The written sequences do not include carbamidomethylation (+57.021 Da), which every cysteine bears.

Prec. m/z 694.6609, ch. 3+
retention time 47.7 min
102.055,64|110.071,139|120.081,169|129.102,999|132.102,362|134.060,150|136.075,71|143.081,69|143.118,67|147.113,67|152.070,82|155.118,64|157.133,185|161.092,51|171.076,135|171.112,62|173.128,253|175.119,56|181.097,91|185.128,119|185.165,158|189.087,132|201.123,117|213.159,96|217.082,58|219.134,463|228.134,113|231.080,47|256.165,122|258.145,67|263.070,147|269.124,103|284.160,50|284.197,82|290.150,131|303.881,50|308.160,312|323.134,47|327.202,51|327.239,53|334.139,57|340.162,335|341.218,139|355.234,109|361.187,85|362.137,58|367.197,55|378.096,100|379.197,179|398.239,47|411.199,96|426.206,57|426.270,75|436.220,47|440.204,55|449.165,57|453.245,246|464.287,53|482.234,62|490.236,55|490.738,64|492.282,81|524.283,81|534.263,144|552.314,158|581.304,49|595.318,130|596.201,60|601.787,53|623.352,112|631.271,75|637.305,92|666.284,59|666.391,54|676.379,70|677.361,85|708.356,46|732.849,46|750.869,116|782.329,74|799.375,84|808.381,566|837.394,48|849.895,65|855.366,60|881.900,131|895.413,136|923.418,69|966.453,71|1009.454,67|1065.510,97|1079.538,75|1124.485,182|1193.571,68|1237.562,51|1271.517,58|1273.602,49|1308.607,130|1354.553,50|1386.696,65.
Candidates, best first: unknown
Precursor neutral mass: 2080.961 Da

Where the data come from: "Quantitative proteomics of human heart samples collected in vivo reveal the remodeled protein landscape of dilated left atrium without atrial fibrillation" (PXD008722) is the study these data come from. Sample organism: Homo sapiens. Recorded for this sample: material: right atrium biopsy; clinical group: mitral valve regurgitation; fraction: 2. Enzymatic digestion was performed using trypsin. Spectra were acquired by HCD fragmentation; the instrument was Q Exactive.